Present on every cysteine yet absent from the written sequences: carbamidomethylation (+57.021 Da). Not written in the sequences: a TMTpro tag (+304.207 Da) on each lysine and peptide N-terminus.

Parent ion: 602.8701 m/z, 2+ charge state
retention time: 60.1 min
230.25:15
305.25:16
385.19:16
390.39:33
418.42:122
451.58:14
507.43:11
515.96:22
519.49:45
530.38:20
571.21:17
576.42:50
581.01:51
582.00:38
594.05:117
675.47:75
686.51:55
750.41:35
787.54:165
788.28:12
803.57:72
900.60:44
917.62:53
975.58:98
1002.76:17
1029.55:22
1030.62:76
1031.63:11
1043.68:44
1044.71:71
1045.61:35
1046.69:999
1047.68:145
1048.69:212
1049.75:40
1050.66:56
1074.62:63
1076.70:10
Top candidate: LTGVQNLR
Est. probability: 0.99
Monoisotopic mass: 1203.7260 Da; Mass error: -0.3 ppm; Cleavages seen: 7 of 7; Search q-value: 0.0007; Measured neutral mass: 1203.726 Da; Termini: one end was not made by the enzyme
Peak assignments: 530.38 y4, 686.51 y6, 787.54 y7, 418.42 b1, 519.49 b2, 576.42 b3, 675.47 b4, 803.57 b5, 917.62 b6, 1030.62 b7, 900.60 b6-NH3, 390.39 a1, 594.05 parent-H2O^2+, 1031.63 b7 iso1

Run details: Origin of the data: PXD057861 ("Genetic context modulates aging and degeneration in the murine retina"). Sample origin: Mus musculus. Sample details: material: retina; mixed conditions: nine mouse strains at 4, 12 and 18 months, both sexes, plus pooled carrier channel. The protease here was trypsin. Instrument: Orbitrap Eclipse; fragmentation: CID. Expect fragment mass errors of up to 0.5 m/z.